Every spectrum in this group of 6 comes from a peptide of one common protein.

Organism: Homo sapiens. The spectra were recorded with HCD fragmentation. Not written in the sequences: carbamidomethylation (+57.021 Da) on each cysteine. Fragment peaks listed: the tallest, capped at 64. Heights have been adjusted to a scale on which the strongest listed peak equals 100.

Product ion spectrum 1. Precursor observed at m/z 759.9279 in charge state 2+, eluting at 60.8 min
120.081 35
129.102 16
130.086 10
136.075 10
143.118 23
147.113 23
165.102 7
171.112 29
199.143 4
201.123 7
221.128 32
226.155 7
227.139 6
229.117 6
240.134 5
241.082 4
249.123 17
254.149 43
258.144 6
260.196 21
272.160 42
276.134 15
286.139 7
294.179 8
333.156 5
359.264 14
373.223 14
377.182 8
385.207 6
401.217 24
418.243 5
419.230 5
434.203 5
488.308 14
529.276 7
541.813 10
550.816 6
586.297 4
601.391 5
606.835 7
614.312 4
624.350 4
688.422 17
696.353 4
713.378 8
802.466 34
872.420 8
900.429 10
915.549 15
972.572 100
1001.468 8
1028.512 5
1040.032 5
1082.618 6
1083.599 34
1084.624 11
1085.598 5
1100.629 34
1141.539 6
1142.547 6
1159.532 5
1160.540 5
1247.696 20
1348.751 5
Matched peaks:
120.081,Imm-F
129.102,y1-H2O
130.086,y1-NH3
143.118,a2
147.113,y1
171.112,b2
201.123,internal-SL
221.128,internal-TF-CO
229.117,internal-EV
249.123,internal-TF
254.149,b3-H2O
260.196,y2
272.160,b3
276.134,internal-FQ
333.156,internal-FQG
359.264,y3
377.182,internal-TFQ
401.217,b4-H2O
419.230,b4
434.203,internal-TFQG
488.308,y4
529.276,b5-H2O
541.813,y10-H2O^2
550.816,y10^2
586.297,b6-H2O
601.391,y5
624.350,y11^2
688.422,y6
802.466,y7
915.549,y8
972.572,y9
1082.618,y10-H2O
1083.599,y10-NH3
1100.629,y10
1247.696,y11
1348.751,y12
Suggested sequence: GLTFQGLNSLEVLK
Probability: 0.99

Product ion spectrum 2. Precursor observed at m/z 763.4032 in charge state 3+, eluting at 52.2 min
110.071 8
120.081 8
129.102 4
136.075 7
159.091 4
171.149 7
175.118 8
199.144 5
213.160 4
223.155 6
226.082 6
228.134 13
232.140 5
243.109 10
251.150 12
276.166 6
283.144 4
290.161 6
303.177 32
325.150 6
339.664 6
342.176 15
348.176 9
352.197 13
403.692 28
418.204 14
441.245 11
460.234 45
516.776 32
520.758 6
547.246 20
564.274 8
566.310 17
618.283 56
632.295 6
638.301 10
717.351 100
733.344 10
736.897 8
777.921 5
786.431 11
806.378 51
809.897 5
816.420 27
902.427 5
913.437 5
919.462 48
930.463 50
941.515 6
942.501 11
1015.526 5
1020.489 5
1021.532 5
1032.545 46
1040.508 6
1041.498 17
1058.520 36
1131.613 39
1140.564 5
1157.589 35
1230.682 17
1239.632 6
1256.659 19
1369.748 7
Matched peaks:
110.071,Imm-H
171.149,internal-VV-CO
175.118,y1
199.144,internal-VV
213.160,internal-LV
223.155,a2
228.134,internal-VQ
232.140,y2
243.109,internal-NQ
251.150,b2
303.177,y3
339.664,b6^2
342.176,internal-VQN
352.197,b3
403.692,b7^2
418.204,y4
441.245,internal-VVQN
460.234,b8^2
516.776,b9^2
520.758,y10-H2O^2
547.246,y5
564.274,b5
566.310,b10^2
618.283,y6
717.351,y7
736.897,b13^2
777.921,b14-NH3^2
786.431,b14^2
806.378,b7
816.420,y8
902.427,b8-NH3
913.437,y9-NH3
919.462,b8
930.463,y9
1015.526,b9-NH3
1032.545,b9
1040.508,y10-H2O
1041.498,y10-NH3
1058.520,y10
1131.613,b10
1140.564,y11-NH3
1157.589,y11
1230.682,b11
1239.632,y12-NH3
1256.659,y12
1369.748,y13
Suggested sequence: HLTPDNQLLVVQNVVAEDAGR
Probability: 0.99

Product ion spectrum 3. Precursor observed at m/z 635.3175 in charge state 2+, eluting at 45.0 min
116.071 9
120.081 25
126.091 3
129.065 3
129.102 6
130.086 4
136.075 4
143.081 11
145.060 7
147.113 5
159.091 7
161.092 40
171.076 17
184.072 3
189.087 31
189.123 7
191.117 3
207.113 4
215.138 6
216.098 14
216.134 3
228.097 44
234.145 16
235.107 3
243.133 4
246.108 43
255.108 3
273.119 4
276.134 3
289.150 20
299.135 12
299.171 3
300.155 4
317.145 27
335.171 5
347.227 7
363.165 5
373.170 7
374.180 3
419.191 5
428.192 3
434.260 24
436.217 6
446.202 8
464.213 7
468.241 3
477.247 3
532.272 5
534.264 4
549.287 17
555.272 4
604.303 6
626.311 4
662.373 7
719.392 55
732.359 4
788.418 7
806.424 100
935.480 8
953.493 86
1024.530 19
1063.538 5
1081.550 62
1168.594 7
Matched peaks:
120.081,Imm-F
129.065,internal-GA
129.102,y1-H2O
130.086,y1-NH3
145.060,internal-SG
147.113,y1
161.092,a2
171.076,b2-H2O
189.087,b2
207.113,internal-FS-CO
216.098,internal-SGA
216.134,y2-H2O
228.097,b3-H2O
234.145,y2
235.107,internal-FS
246.108,b3
276.134,internal-GAF
289.150,a4
299.135,b4-H2O
317.145,b4
347.227,y3
363.165,internal-SGAF
373.170,internal-SGLD
434.260,y4
436.217,a5
446.202,b5-H2O
464.213,b5
468.241,y9-H2O^2
477.247,y9^2
549.287,y5
626.311,p-H2O^2
662.373,y6
719.392,y7
788.418,y8-H2O
806.424,y8
935.480,y9-H2O
953.493,y9
1024.530,y10
1063.538,y11-H2O
1081.550,y11
Suggested sequence: TSGAFSGLDSLSK
Probability: 0.99

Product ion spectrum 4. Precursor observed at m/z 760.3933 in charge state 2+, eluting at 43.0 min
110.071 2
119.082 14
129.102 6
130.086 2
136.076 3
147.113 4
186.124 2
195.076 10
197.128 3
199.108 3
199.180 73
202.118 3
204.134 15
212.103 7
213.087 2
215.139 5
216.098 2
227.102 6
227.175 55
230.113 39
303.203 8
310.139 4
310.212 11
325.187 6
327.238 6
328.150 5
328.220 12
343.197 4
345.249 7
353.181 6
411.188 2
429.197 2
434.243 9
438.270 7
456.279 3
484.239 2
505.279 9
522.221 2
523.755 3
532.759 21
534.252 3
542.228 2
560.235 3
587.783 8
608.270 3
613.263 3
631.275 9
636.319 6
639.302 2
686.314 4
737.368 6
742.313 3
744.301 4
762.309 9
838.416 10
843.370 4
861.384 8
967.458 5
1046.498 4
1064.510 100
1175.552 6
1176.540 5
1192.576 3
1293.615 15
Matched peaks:
129.102,y1-H2O
130.086,y1-NH3
147.113,y1
186.124,y2-H2O
197.128,internal-IT-H2O
199.108,internal-PE-CO
199.180,a2
202.118,internal-TQ-CO
204.134,y2
212.103,internal-TQ-H2O
215.139,internal-IT
227.102,internal-PE
227.175,b2
230.113,internal-TQ
303.203,y3
310.139,internal-PET-H2O
310.212,b3-H2O
325.187,internal-ITQ-H2O
328.150,internal-PET
328.220,b3
343.197,internal-ITQ
429.197,internal-PETT
434.243,y4
438.270,b4-H2O
456.279,b4
505.279,y5
523.755,y10-H2O^2
532.759,y10^2
560.235,internal-PETTM
587.783,y11-H2O^2
631.275,internal-PETTMA
636.319,y6
737.368,y7
838.416,y8
967.458,y9
1046.498,y10-H2O
1064.510,y10
1175.552,y11-NH3
1192.576,y11
1293.615,y12
Suggested sequence: IITQPETTMAMVGK
Probability: 0.99

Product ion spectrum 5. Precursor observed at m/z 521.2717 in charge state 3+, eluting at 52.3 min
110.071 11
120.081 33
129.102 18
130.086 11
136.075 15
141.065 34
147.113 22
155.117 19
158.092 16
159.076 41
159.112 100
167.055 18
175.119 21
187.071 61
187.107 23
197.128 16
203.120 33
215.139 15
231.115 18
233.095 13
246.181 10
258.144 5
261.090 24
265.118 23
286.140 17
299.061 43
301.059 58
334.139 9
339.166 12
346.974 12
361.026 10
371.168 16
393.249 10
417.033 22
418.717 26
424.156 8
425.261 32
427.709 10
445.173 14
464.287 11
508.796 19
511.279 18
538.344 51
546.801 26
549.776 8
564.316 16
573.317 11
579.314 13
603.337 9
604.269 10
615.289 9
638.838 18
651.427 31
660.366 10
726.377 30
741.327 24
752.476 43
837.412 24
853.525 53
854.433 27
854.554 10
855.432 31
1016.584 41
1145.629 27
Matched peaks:
110.071,Imm-H
136.075,Imm-Y
158.092,y1-NH3
159.076,a2
175.119,y1
187.071,b2
258.144,a3
286.140,b3
424.156,internal-MEY
425.261,y3
508.796,y8^2
538.344,y4
564.316,y9-H2O^2
573.317,y9^2
638.838,y10^2
651.427,y5
752.476,y6
853.525,y7
1016.584,y8
1145.629,y9
Suggested sequence: GEVMEYTTILHLR
Probability: 0.99

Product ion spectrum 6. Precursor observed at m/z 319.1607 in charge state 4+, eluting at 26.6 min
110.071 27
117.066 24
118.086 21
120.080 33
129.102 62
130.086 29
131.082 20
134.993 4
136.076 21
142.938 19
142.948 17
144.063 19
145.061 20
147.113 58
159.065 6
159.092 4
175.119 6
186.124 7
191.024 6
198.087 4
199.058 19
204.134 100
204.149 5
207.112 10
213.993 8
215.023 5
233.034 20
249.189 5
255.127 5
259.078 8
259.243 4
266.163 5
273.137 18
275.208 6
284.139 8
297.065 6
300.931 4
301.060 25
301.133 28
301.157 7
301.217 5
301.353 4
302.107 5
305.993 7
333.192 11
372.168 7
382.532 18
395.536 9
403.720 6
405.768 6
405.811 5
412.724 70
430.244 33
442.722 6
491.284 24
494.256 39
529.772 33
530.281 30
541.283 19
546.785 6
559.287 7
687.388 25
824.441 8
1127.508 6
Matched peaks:
110.071,Imm-H
129.102,y1-H2O
130.086,y1-NH3
136.076,Imm-Y
147.113,y1
159.092,Imm-W
198.087,b3-H2O
207.112,y3-NH3^2
333.192,y2
372.168,internal-AYH
382.532,y9^3
403.720,y6-H2O^2
412.724,y6^2
430.244,y3
494.256,y7^2
529.772,y8^2
559.287,y4
687.388,y5
824.441,y6
Suggested sequence: AGSAYHKEPWK
Probability: 0.90

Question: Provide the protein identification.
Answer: Leucine-rich repeats and immunoglobulin-like domains protein 1 (LRIG1, Q96JA1).

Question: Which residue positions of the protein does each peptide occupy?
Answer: GLTFQGLNSLEVLK (228-241), TSGAFSGLDSLSK (374-386), IITQPETTMAMVGK (497-510), GEVMEYTTILHLR (553-565), HLTPDNQLLVVQNVVAEDAGR (740-760), AGSAYHKEPWK (899-909).

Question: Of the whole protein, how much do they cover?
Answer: Covered residues: 86/1093 (8%).